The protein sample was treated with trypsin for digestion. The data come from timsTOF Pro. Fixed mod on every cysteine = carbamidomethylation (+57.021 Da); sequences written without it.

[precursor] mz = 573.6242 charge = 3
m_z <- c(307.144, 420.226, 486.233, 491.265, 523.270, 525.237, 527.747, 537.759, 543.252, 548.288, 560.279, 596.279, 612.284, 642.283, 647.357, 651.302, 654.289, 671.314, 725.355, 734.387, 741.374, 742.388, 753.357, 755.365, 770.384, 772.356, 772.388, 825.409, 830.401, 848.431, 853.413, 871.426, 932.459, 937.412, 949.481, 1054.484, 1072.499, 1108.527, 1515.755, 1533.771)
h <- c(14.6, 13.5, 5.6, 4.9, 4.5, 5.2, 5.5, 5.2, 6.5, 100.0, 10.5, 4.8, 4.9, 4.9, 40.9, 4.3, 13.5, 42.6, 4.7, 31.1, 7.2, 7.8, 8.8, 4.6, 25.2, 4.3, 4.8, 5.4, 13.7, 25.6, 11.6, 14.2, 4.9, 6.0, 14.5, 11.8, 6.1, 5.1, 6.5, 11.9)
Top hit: GQNKDQVTNSVGALCK, 99%
Monoisotopic mass: 1717.8417 Da
Mass error: +5.3 ppm
Explained intensity: 82%
Backbone bonds with an ion: 11 of 15
Neutral mass: 1717.851 Da
Residues whose order the peaks leave open: G1-Q2, N3-D5, C15-K16
Assignments: 548.288 (y5); 671.314 (b6); 647.357 (y6); 734.387 (y7); 848.431 (y8); 770.384 (b7); 307.144 (y2); 949.481 (y9); 871.426 (b8); 654.289 (b6-NH3); 420.226 (y3); 1533.771 (y14); 1054.484 (b10-H2O); 853.413 (b8-H2O); 753.357 (b7-NH3); 742.388 (a7); 1515.755 (y14-H2O); 543.252 (b5); 1072.499 (b10); 486.233 (internal-QNKD); 527.747 (b10-H2O++); 525.237 (b5-H2O); 491.265 (y4); 932.459 (y9-NH3)